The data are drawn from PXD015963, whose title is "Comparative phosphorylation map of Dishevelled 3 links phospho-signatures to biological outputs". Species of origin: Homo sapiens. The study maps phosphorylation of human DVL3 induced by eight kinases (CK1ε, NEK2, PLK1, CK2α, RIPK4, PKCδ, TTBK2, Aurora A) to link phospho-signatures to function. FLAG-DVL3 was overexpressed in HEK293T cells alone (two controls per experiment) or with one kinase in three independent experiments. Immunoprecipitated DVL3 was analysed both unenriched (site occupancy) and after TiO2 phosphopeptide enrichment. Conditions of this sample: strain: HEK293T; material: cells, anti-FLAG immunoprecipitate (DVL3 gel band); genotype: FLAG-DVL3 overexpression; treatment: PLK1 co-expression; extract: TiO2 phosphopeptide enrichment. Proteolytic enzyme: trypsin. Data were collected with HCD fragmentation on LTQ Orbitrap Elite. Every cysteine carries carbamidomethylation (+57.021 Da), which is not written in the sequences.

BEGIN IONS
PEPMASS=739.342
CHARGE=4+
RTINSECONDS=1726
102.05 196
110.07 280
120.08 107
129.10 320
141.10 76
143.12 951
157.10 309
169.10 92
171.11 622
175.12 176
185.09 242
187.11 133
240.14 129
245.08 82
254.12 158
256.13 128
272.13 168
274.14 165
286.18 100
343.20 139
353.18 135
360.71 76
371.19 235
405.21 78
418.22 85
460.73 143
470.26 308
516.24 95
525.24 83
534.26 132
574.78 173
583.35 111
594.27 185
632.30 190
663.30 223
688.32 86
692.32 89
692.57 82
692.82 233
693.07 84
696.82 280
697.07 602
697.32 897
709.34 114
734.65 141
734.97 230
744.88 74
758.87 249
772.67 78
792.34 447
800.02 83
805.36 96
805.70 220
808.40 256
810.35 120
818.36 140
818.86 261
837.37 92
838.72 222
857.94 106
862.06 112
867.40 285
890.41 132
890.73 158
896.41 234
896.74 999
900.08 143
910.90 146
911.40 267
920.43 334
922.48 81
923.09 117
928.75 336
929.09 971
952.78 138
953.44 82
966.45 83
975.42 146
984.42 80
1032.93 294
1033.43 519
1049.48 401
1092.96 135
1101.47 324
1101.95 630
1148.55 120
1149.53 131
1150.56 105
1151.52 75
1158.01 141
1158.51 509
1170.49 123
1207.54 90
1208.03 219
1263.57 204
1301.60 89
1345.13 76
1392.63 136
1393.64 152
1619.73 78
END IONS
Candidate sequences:
#1 VAPSSVVLHDEGQNEEDVEKEEETER, 99%
Elemental formula: C121H192N34O52 | Explained intensity: 54% | Bonds covered: 20 of 25 | Source protein: Exosome complex exonuclease RRP44 (DIS3, Q9Y2L1) | Observed mass: 2953.339 Da
Peaks accounted for:
y24(3+) 13C 929.09
a2 143.12
b2 171.11
y17(2+) 13C 1033.43
y6 792.34
y8 1049.48
y24(3+) 928.75
y7 920.43
y18(2+) 1101.47
int PSSVV 470.26
y17(2+) 1032.93
y22(3+) 867.40
imm. H 110.07
y11(2+) 696.82
y13(2+) 13C 818.86
int PSSV 371.19
y23(3+) 896.41
y5 663.30
y20(3+) 13C 805.70
y20(2+) 13C 1208.03
y10 1263.57
imm. E 102.05
y10(2+) 632.30
y1 175.12
y9(2+) 574.78
int PSS 272.13
int SSV 274.14
int PSS-H2O 254.12
y11 13C 1393.64
y15(2+) 910.90
y16(2+) 975.42
y7(2+) 460.73
y19(2+) 1158.01
y18(3+) 734.65
y13(2+) 818.36
y11 1392.63
y18-NH3(2+) 1092.96
y4 534.26
int APS 256.13
y9 1148.55
int PSSVVL 583.35
int SVV 286.18
y20(3+) 805.36
y4-H2O 516.24
y20(2+) 1207.54
y8(2+) 525.24
b18(2+) 953.44
y3 405.21